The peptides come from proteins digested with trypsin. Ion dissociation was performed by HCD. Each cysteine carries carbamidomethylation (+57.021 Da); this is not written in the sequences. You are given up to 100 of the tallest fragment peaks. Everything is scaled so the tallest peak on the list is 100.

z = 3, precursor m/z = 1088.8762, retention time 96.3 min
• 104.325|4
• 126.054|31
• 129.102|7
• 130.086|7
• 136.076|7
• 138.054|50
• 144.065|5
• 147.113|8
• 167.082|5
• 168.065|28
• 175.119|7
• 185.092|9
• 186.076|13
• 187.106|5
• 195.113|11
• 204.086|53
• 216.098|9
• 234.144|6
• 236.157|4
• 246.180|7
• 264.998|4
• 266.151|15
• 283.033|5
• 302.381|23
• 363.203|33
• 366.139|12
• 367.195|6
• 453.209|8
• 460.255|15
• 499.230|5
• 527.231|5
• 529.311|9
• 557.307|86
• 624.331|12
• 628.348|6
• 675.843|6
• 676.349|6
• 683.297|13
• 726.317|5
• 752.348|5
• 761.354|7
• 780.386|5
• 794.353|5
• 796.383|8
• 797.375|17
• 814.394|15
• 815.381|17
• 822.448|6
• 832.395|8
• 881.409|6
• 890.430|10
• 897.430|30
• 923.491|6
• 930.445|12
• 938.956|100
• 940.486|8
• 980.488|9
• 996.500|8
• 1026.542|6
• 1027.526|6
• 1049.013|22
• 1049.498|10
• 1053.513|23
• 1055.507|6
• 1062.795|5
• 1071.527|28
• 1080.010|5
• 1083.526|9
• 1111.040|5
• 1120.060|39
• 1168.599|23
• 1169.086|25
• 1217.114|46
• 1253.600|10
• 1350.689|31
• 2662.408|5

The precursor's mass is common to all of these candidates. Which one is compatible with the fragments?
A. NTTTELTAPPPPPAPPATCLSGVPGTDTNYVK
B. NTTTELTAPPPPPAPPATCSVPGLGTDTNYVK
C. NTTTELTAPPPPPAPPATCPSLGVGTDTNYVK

The answer is C.

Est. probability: 98%
Peak assignments: 129.102 is y1-H2O+ | 130.086 is y1-NH3+ | 136.076 is immonium Y | 147.113 is y1+ | 167.082 is int. PS-H2O | 185.092 is int. PS | 195.113 is int. PP | 216.098 is b2+ | 246.180 is y2+ | 266.151 is int. APP | 363.203 is int. APPP | 367.195 is int. TAPP | 460.255 is int. PPPPA | 527.231 is int. PPATC | 557.307 is int. PPPPPA | 624.331 is y5+ | 675.843 is y13++ | 676.349 is y13++ iso1 | 761.354 is b7+ | 797.375 is y15-H2O++ | 814.394 is b8-H2O+ | 815.381 is b8-NH3+ | 832.395 is b8+ | 881.409 is y17-H2O++ | 890.430 is y17++ | 897.430 is y8+ | 930.445 is y18-NH3++ | 938.956 is y18++ | 996.500 is y9+ | 1053.513 is y10+ | 1071.527 is y21++ | 1111.040 is y22-H2O++ | 1120.060 is y22++ | 1168.599 is y23++ | 1169.086 is y23++ iso1 | 1217.114 is y24++ | 1253.600 is y12+ | 1350.689 is y13+